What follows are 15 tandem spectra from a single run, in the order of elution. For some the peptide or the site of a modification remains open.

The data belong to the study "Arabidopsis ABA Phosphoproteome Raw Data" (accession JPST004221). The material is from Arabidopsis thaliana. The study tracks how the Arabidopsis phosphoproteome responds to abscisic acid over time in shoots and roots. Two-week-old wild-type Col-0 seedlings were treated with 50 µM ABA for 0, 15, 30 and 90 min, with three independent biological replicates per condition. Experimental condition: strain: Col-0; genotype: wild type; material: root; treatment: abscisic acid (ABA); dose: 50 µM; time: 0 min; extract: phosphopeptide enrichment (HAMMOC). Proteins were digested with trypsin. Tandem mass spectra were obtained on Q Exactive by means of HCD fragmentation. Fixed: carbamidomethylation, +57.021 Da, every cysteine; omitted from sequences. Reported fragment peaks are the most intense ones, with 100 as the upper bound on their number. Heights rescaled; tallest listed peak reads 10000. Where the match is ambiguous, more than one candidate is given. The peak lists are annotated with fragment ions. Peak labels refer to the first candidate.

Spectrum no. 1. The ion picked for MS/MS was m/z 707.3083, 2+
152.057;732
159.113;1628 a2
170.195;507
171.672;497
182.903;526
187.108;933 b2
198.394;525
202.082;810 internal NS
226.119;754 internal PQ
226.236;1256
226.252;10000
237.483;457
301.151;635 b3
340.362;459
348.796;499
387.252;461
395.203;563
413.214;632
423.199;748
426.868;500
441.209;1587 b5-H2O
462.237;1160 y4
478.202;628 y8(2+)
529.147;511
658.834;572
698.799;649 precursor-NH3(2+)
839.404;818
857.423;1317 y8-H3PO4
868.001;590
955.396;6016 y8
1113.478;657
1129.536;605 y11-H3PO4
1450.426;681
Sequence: SVNSAPQTS[Phospho]PM[Oxidation]AK (prob. 80%) / SVNSAPQT[Phospho]SPM[Oxidation]AK (prob. 10%)
Too few site-determining ions to place the modification firmly.

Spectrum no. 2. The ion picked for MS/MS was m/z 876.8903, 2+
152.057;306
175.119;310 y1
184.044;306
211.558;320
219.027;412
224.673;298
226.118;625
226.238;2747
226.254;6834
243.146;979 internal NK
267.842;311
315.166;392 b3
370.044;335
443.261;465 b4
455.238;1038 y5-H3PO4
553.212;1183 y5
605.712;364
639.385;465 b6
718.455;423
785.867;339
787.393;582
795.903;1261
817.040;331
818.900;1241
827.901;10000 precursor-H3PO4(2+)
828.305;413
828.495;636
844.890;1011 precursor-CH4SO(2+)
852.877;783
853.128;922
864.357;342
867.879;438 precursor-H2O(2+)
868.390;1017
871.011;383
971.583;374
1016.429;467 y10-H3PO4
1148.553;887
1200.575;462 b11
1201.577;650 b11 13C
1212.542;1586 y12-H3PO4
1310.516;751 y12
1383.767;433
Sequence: LSNKPVGM[Oxidation]NQDGPGS[Phospho]R (prob. 90%)
Modified residues: oxidation on M8 and phosphorylation on S15; Elemental formula: C67H114N23O28PS; Precursor error: -0.1 ppm; Bonds covered: 5 of 15; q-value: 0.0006; Residues whose order the peaks leave open: L1-N3, P5-V6, G7-D11, G12-S15

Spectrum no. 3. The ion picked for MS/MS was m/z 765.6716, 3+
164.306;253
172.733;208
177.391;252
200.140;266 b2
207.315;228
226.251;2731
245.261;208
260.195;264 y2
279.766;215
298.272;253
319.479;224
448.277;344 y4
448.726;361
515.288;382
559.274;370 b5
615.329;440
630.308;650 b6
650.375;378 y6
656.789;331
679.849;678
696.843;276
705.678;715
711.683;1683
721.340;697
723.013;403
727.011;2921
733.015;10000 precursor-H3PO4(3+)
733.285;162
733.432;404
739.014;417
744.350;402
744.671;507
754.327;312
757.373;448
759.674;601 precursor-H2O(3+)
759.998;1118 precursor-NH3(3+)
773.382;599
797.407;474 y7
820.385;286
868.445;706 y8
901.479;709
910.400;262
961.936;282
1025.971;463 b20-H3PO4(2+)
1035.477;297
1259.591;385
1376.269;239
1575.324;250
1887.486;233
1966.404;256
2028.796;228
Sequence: KAETEAS[Phospho]SKDGNEAM[Oxidation]TTSTIK (prob. 50%) / KAETEASS[Phospho]KDGNEAM[Oxidation]TTSTIK (prob. 40%)
Too few site-determining ions to place the modification firmly.

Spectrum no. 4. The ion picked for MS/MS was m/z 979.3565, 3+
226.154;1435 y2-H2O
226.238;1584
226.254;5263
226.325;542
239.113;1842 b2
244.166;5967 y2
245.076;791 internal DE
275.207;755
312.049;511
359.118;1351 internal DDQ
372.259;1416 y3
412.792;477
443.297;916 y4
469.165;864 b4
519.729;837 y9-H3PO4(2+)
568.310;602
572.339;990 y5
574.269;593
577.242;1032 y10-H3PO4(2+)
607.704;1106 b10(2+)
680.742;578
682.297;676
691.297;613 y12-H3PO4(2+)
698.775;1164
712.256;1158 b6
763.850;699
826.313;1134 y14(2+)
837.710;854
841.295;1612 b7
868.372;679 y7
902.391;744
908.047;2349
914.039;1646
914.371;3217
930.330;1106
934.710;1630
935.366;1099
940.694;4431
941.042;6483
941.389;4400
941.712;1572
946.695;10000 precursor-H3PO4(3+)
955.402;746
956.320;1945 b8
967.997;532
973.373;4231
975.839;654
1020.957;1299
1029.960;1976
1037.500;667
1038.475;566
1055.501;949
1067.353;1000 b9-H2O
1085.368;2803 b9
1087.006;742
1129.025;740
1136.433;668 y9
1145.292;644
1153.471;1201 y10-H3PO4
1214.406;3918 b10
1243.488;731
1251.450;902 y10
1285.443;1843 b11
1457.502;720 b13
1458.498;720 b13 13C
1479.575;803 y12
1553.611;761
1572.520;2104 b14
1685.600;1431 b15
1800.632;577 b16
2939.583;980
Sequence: HTDDQDEDEEAGDDIDTS[Phospho]S[Phospho]EEAKPK (prob. 45%) / HTDDQDEDEEAGDDIDT[Phospho]SS[Phospho]EEAKPK (prob. 35%) / HTDDQDEDEEAGDDIDT[Phospho]S[Phospho]SEEAKPK (prob. 15%)
Too few site-determining ions to place the modification firmly.

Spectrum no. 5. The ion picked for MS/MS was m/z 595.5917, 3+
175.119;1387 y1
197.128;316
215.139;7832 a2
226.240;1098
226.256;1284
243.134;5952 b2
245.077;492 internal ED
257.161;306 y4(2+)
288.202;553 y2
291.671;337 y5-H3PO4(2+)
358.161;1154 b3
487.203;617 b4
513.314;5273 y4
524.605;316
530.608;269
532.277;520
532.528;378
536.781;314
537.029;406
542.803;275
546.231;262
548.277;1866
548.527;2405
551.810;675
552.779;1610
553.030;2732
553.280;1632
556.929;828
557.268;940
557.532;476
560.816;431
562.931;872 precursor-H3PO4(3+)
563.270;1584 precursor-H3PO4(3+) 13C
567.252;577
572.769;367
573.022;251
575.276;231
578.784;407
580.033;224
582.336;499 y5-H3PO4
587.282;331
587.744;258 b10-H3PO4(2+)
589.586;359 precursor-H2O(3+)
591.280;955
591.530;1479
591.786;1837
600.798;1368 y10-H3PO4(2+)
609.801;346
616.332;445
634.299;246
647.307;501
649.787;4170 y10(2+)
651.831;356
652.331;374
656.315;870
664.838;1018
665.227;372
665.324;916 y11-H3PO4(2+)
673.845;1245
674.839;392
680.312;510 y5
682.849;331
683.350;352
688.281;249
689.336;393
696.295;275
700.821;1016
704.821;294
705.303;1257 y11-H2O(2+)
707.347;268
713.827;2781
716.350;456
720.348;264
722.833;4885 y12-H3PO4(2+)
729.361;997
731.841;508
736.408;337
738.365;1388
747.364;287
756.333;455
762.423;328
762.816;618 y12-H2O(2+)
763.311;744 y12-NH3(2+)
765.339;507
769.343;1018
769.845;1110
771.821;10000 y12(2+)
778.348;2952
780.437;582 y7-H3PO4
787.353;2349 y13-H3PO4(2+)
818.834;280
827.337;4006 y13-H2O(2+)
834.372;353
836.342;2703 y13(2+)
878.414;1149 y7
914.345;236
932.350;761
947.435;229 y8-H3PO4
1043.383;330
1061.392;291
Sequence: IEDEPRS[Phospho]PTS[Phospho]PQLR (prob. 99%)
Modified residues: phosphorylation on S7 and phosphorylation on S10; Elemental formula: C68H115N21O31P2; Precursor error: -0.6 ppm; Bonds covered: 9 of 13; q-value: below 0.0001; Residues whose order the peaks leave open: P5-S7, P8-T9, P11-Q12

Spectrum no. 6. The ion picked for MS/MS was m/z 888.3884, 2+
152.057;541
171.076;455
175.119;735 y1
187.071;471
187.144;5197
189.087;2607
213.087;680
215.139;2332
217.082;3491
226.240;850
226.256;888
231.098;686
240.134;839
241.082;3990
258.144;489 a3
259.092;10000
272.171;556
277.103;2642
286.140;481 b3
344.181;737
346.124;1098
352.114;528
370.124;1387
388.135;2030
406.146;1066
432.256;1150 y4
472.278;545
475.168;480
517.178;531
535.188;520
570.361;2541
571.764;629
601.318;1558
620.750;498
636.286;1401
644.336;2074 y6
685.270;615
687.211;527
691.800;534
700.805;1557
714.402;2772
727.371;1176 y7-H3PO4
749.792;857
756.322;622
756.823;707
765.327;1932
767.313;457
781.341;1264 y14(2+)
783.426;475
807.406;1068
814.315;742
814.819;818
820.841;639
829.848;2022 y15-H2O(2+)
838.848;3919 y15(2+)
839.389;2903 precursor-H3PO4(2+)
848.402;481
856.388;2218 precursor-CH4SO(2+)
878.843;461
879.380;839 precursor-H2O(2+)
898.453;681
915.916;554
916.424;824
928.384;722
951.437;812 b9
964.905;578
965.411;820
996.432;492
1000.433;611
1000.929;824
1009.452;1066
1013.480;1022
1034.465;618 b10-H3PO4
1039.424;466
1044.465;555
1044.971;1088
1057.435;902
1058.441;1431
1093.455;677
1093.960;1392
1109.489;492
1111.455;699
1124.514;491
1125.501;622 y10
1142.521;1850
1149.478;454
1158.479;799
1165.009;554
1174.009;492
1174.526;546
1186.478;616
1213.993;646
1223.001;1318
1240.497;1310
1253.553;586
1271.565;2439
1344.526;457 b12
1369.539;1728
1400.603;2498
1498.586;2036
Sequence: VDAFAM[Oxidation]GDKT[Phospho]PDASVR (prob. 99%)
Modified residues: oxidation on M6 and phosphorylation on T10; Elemental formula: C71H115N20O29PS; Precursor error: +1.4 ppm; Bonds covered: 8 of 15; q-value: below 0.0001; Residues whose order the peaks leave open: F4-M6, G7-K9, P11-D12, A13-V15

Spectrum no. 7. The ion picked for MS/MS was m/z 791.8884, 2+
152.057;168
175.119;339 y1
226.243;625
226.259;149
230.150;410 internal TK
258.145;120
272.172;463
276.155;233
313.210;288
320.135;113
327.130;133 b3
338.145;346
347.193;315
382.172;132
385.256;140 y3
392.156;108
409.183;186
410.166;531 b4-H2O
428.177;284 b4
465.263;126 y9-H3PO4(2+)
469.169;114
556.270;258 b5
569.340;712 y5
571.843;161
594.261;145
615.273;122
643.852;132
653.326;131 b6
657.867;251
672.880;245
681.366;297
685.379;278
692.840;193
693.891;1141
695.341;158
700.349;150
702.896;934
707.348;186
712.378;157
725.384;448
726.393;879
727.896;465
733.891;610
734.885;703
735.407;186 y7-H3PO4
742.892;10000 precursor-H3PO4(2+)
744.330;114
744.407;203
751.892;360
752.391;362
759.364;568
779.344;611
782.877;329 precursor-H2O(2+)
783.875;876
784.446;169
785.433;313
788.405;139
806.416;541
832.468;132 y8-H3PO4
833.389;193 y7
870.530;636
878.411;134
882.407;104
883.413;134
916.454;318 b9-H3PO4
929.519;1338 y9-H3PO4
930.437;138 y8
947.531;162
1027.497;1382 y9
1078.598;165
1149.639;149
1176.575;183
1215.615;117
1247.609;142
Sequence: [Gln->pyro-Glu]-QNTTKPPPS[Phospho]PSPLR (prob. 98%)
Modified residues: cyclisation to pyroglutamate on the N-terminus and phosphorylation on S9; Elemental formula: C66H108N19O24P; Precursor error: +4.4 ppm; Bonds covered: 8 of 13; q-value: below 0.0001; Residues whose order the peaks leave open: Q1-T3, P8-S9, P10-S11, P12-L13

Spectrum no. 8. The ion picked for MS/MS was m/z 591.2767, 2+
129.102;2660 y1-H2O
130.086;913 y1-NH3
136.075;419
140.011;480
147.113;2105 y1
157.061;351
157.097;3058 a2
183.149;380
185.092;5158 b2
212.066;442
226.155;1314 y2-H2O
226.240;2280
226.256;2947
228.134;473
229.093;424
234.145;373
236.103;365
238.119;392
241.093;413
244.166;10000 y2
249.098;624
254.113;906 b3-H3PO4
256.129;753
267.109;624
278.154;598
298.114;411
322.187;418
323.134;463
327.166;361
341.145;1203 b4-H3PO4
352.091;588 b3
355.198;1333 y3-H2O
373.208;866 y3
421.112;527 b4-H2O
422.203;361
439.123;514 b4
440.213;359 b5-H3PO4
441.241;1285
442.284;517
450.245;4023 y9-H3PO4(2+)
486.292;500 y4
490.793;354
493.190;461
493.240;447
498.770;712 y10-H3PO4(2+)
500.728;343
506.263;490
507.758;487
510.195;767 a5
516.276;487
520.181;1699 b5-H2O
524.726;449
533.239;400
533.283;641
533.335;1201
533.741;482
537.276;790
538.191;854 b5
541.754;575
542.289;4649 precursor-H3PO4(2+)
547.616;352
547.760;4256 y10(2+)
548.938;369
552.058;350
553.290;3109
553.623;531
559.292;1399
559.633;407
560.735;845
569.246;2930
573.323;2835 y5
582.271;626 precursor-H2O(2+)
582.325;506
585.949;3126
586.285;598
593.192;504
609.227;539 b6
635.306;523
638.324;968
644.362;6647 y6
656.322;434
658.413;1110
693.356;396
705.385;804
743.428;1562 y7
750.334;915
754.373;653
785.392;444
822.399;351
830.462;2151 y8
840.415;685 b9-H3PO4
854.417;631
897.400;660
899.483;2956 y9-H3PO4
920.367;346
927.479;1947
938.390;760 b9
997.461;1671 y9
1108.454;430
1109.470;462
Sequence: SPS[Phospho]SVASLEPK (prob. 99%)
Modified residues: phosphorylation on S3; Elemental formula: C47H81N12O21P; Precursor error: +1.0 ppm; Bonds covered: 10 of 10; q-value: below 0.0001; Residues whose order the peaks leave open: none

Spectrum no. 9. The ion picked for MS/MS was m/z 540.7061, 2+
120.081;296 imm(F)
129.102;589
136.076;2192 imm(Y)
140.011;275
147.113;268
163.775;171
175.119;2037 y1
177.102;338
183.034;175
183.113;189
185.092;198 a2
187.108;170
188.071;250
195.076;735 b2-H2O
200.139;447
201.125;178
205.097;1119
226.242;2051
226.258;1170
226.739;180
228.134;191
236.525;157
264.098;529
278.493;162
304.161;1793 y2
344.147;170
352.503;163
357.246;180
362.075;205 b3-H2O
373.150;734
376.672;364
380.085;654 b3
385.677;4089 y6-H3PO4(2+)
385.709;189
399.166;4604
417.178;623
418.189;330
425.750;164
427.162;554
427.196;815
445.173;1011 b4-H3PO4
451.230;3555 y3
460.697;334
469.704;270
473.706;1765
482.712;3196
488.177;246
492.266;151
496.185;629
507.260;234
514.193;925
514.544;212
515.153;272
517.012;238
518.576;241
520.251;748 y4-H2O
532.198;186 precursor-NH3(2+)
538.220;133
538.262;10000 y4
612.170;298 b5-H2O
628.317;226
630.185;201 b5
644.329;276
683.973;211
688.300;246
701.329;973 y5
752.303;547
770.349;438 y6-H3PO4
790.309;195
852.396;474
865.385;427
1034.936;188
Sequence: [Gln->pyro-Glu]-QTS[Phospho]YSFER (prob. 85%) / [Gln->pyro-Glu]-QT[Phospho]SYSFER (prob. 15%)
Too few site-determining ions to place the modification firmly.
Modified residues: cyclisation to pyroglutamate on the N-terminus and phosphorylation on S3; Elemental formula: C44H62N11O19P; Precursor error: +1.4 ppm; Bonds covered: 5 of 7; Residues whose order the peaks leave open: Q1-S3

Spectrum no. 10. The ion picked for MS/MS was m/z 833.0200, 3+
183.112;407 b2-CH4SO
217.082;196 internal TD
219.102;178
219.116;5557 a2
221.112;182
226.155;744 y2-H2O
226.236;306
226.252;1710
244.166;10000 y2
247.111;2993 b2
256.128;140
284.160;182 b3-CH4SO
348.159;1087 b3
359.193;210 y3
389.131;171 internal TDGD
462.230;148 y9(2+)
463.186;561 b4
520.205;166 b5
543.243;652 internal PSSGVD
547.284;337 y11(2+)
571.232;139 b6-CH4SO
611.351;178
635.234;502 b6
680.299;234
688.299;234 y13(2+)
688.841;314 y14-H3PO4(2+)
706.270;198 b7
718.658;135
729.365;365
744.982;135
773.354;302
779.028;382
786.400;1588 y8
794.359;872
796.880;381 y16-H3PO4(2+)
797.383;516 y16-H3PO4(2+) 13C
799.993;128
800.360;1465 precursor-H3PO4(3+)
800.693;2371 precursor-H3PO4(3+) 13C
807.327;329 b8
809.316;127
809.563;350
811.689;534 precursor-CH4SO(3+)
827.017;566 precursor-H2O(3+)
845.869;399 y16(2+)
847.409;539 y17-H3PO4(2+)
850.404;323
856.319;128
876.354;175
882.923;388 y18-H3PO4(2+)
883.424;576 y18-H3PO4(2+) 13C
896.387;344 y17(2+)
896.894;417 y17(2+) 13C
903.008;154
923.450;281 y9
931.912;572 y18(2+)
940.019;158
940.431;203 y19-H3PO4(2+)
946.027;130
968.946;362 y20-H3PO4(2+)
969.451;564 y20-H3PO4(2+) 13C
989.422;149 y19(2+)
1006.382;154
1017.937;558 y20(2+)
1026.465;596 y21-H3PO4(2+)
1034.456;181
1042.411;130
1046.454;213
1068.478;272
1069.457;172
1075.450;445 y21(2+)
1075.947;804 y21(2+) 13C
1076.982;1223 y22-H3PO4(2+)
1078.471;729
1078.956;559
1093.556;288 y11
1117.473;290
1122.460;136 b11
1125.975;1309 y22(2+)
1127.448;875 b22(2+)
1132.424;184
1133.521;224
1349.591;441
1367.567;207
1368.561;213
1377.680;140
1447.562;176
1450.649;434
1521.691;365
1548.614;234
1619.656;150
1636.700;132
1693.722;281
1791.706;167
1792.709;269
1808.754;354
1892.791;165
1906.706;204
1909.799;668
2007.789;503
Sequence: M[Oxidation]VTDGDATSEVS[Phospho]DGLHPSSGVDPK (prob. 98%)
Modified residues: oxidation on M1 and phosphorylation on S12; Elemental formula: C98H158N27O45PS; Precursor error: +0.7 ppm; Bonds covered: 13 of 23; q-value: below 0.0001; Residues whose order the peaks leave open: M1-V2, S9-V11, S12-D13, G14-L15, P17-V21, P23-K24

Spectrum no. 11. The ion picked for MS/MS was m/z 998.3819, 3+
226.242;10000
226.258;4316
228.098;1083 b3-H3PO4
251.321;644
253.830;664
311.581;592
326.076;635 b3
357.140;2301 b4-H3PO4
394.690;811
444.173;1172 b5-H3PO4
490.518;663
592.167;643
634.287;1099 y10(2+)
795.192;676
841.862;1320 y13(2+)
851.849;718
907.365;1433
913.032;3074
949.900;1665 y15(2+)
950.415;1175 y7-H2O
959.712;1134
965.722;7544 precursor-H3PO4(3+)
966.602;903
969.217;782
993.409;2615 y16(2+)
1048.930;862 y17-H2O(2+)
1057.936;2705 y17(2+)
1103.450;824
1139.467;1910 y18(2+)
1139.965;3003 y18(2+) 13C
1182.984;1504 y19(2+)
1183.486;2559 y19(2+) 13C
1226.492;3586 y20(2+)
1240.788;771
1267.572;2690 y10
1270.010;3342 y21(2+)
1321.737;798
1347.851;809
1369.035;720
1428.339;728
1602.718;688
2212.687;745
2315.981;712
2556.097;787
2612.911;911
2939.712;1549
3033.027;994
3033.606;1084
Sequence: SAS[Phospho]ESSSYESSEYDHPTTEEFVCER (prob. 65%) / S[Phospho]ASESSSYESSEYDHPTTEEFVCER (prob. 25%)
Too few site-determining ions to place the modification firmly.

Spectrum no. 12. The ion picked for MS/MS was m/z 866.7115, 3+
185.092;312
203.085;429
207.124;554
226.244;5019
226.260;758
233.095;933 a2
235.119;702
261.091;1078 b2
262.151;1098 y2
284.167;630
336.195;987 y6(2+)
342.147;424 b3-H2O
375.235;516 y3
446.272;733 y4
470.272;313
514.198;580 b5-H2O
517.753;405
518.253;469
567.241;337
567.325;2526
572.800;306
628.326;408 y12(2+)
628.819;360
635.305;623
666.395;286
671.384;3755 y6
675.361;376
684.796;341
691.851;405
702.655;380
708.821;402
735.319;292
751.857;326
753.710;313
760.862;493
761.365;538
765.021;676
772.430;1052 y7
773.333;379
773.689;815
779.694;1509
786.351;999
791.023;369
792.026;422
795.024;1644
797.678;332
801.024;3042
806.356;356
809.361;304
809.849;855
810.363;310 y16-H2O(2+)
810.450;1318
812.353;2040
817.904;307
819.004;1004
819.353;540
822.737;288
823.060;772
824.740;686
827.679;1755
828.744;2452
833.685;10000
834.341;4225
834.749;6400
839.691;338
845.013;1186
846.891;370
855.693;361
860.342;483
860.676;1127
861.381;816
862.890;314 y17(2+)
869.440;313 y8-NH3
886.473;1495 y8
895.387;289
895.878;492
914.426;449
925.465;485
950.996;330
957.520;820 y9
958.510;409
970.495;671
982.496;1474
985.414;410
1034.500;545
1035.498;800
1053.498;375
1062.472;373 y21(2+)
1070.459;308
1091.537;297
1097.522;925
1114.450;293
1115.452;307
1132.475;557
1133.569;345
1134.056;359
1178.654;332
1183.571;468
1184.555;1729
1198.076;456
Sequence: EMVDGIDNSGTGS[Phospho]PSNANTPQALSR (prob. 75%) / EMVDGIDNS[Phospho]GTGSPSNANTPQALSR (prob. 15%) / EMVDGIDNSGT[Phospho]GSPSNANTPQALSR (prob. 5%)
Too few site-determining ions to place the modification firmly.

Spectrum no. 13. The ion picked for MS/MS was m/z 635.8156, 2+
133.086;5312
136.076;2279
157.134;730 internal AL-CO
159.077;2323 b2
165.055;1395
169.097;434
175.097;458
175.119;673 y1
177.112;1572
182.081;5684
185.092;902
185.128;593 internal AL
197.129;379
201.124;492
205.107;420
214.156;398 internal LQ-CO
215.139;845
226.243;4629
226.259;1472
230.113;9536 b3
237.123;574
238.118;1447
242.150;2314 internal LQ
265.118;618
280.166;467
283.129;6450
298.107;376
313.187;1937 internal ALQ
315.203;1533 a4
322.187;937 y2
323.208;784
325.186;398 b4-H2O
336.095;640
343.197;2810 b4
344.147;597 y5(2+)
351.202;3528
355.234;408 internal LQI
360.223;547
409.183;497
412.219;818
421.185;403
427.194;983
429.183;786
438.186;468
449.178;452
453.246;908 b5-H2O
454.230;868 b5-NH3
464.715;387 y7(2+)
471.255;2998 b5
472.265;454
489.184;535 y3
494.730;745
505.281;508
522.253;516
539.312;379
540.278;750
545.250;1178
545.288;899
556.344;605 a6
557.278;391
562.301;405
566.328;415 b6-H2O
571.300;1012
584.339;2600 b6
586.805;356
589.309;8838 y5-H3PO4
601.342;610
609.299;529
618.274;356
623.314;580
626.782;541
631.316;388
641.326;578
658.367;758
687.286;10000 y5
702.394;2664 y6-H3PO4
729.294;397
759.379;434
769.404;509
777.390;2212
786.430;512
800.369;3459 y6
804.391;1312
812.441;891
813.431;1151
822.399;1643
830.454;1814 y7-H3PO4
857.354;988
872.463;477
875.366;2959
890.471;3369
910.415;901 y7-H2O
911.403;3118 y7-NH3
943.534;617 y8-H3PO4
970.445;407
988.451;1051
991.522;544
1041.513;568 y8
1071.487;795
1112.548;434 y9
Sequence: SAALQIPTS[Phospho]FR (prob. 90%) / SAALQIPT[Phospho]SFR (prob. 10%)
Too few site-determining ions to place the modification firmly.
Modified residues: phosphorylation on S9; Elemental formula: C53H88N15O19P; Precursor error: +3.8 ppm; Bonds covered: 8 of 10; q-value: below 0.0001; Residues whose order the peaks leave open: S1-A2, P7-T8

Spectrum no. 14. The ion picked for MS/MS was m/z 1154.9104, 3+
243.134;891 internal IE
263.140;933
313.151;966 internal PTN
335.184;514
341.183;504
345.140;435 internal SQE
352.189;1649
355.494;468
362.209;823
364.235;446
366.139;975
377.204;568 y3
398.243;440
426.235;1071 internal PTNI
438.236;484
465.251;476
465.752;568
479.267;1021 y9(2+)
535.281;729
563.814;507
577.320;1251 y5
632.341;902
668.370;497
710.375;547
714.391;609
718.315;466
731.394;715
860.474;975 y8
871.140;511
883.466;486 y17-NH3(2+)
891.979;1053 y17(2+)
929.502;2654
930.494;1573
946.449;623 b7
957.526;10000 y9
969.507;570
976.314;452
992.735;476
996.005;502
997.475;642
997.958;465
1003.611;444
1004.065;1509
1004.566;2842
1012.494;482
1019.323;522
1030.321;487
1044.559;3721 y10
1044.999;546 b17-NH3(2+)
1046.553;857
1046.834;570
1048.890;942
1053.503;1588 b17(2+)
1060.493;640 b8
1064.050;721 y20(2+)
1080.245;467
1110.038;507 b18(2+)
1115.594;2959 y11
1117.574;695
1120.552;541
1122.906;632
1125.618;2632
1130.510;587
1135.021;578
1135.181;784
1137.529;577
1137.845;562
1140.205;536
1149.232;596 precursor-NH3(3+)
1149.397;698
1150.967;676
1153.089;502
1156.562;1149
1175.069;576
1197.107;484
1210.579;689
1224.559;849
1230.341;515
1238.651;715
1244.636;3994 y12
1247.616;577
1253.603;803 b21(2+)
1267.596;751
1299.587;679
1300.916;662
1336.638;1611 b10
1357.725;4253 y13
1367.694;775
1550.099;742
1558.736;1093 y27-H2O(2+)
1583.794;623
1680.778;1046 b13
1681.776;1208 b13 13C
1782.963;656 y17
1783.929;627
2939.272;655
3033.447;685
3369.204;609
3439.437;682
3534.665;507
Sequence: IKSFNLY[Phospho]NYISQEPTNIIEASPPSVTVETK (prob. 70%) / IKS[Phospho]FNLYNYISQEPTNIIEASPPSVTVETK (prob. 15%)
Too few site-determining ions to place the modification firmly.

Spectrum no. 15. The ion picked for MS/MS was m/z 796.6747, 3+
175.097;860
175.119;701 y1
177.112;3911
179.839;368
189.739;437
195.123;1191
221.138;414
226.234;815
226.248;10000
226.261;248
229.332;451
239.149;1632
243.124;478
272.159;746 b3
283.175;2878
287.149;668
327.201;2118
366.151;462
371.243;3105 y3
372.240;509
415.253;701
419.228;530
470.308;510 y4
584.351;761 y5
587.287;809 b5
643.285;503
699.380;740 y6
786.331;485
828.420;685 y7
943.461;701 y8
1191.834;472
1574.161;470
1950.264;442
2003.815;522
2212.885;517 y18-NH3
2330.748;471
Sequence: TGIWEYGDIQS[Phospho]DDEDNVPVR (prob. 75%) / TGIWEY[Phospho]GDIQSDDEDNVPVR (prob. 10%)
Too few site-determining ions to place the modification firmly.